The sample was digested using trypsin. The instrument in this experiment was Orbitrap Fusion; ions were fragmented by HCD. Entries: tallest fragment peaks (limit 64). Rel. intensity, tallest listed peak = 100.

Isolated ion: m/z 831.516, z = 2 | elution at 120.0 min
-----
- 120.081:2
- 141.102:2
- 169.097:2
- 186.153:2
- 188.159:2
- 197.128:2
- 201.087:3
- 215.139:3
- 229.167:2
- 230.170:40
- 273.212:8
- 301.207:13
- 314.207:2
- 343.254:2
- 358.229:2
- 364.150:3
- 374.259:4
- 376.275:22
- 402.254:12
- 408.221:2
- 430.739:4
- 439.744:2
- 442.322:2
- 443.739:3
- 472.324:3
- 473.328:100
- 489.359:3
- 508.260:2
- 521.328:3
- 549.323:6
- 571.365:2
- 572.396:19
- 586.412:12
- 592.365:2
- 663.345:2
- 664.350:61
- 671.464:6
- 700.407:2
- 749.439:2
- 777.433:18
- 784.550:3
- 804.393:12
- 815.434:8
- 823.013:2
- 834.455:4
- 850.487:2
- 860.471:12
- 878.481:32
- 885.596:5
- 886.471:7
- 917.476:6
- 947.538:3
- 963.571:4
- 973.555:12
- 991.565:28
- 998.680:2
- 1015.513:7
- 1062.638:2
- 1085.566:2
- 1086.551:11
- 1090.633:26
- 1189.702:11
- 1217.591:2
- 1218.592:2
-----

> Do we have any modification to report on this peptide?
Yes. Modification entry: a TMT 6/10/11-plex tag on the N-terminus and a TMT 6/10/11-plex tag on K11.

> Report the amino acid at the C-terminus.
That is lysine (K).

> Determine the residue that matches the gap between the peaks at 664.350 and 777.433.
Difference 113.083, in line with leucine or isoleucine (L/I) (residue mass 113.084).

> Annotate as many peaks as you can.
376.275 is y1, 473.328 is y2, 572.396 is y3, 671.464 is y4, 784.550 is y5, 885.596 is y6, 998.680 is y7, 301.207 is b1, 402.254 is b2, 549.323 is b3, 664.350 is b4, 777.433 is b5, 878.481 is b6, 991.565 is b7, 1090.633 is b8, 1189.702 is b9, 860.471 is b6-H2O, 973.555 is b7-H2O, 273.212 is a1, 374.259 is a2, 521.328 is a3, 749.439 is a5, 850.487 is a6, 963.571 is a7, 1062.638 is a8, 197.128 is internal-VP, 215.139 is internal-IT, 314.207 is internal-TLV, 364.150 is internal-TFD, 120.081 is imm(F), 230.170 is intact tag

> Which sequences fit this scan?
[TMT6plex]-ATFDITLVVPK[TMT6plex]
Confidence: very high

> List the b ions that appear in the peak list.
b1, b2, b3, b4, b5, b6, b7, b8 and b9.

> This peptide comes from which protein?
Puromycin-sensitive aminopeptidase (Psa-RC, E8NH92), residues 363 to 373 (shared; other genes: 2).